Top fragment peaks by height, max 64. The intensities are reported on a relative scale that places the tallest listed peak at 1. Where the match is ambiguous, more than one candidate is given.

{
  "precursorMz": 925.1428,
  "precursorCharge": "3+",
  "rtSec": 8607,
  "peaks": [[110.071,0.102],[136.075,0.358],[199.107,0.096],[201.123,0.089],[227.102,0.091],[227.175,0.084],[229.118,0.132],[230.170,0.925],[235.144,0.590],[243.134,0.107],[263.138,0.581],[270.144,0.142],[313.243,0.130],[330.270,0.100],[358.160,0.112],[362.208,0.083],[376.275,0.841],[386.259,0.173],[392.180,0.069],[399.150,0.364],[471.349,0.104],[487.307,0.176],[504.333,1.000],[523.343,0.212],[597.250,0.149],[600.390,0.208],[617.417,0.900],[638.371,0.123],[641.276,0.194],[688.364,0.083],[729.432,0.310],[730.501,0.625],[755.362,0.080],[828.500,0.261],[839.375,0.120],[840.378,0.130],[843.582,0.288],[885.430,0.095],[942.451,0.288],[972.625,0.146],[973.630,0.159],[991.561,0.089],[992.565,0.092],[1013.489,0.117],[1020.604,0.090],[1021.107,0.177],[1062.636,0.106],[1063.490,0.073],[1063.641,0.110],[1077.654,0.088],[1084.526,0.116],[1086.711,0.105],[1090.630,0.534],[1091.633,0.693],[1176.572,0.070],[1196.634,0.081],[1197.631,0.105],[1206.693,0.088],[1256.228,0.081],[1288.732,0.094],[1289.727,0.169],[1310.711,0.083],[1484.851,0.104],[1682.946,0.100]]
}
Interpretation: STVLSLDWHPNNVLLAAGSC[Carbamidomethyl]DFK[TMT6plex]
Conf.: probable, 90%
Mods: carbamidomethylation on C20 and a TMT 6/10/11-plex tag on K23
Molecular formula: C121[13C]4H194N31[15N]O37S
Theoretical neutral mass: 2772.4108 Da
Mass error: -1.5 ppm
Explained intensity: 21%
Bonds covered: 8 of 22
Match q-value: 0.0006
Order taken from the database: S1-V13, S19-C20
Peak labels: immonium H = 110.071 | cleaved tag = 230.170 | b3-H2O = 270.144 | y1 = 376.275 | y2 = 523.343 | y3 = 638.371 | y5 = 885.430 | y6 = 942.451 | y7 = 1013.489 | y8 = 1084.526 | y10 = 1310.711

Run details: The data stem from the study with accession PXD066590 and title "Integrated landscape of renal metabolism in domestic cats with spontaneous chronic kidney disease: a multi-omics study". The biological source of the sample is Felis catus. Digestion: trypsin. The spectra were recorded on Orbitrap Fusion Lumos.